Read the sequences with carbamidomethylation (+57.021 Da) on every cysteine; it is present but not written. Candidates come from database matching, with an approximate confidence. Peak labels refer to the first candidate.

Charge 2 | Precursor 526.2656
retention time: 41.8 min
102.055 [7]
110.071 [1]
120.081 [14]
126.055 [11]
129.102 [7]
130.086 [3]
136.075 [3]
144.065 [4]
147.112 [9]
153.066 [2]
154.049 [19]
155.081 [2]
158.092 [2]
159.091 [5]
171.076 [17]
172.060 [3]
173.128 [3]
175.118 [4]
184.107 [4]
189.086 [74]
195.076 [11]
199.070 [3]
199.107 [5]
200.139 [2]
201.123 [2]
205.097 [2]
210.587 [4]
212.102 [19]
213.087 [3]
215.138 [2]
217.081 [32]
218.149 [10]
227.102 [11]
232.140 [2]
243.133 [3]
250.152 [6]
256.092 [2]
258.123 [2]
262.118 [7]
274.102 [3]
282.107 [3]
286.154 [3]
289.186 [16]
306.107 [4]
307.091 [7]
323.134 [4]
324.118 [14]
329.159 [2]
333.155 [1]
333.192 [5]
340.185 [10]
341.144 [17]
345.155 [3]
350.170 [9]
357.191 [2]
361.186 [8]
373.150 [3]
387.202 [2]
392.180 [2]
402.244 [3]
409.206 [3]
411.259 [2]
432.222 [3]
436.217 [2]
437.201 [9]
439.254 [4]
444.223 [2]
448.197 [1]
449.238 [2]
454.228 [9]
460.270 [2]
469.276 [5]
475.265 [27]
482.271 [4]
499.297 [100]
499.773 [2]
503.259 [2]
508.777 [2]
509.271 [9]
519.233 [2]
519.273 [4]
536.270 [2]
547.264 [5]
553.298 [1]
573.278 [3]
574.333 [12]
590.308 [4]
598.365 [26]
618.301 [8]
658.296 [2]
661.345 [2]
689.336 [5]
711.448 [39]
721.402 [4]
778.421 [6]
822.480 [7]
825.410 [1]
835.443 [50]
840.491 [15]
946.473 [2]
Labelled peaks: 147.112: y1 | 218.149: y2 | 289.186: y3 | 475.265: y4 | 574.333: y5 | 721.402: y6 | 778.421: y7 | 835.443: y8 | 217.081: b2 | 274.102: b3 | 129.102: y1-H2O | 130.086: y1-NH3 | 200.139: y2-H2O | 201.123: y2-NH3 | 946.473: y9-H2O | 199.070: b2-H2O | 256.092: b3-H2O | 189.086: a2 | 262.118: int. GGF | 329.159: int. WAA | 357.191: int. VWA | 361.186: int. GGFV | 102.055: imm E | 120.081: imm F | 159.091: imm W
Best match: SEGGFVWAAK
How sure: almost certain
PTMs: none
Theoretical neutral mass: 1050.5134 Da
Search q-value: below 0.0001
Observed mass: 1050.517 Da
Probable co-eluting peptide: NPELVPGIGR (2+), giving 175.118: y1 | 212.102: b2 | 232.140: y2 | 341.144: b3 | 402.244: y4 | 454.228: b4 | 499.297: y5 | 553.298: b5 | 598.365: y6 | 711.448: y7 | 840.491: y8

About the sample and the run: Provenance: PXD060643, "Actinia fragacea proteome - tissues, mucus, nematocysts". The sample originates from Actinia fragacea. The sample: material: nematocysts; extract: SDT buffer protein extract, trypsin digest. Digested with trypsin. For these measurements the instrument was Q Exactive HF.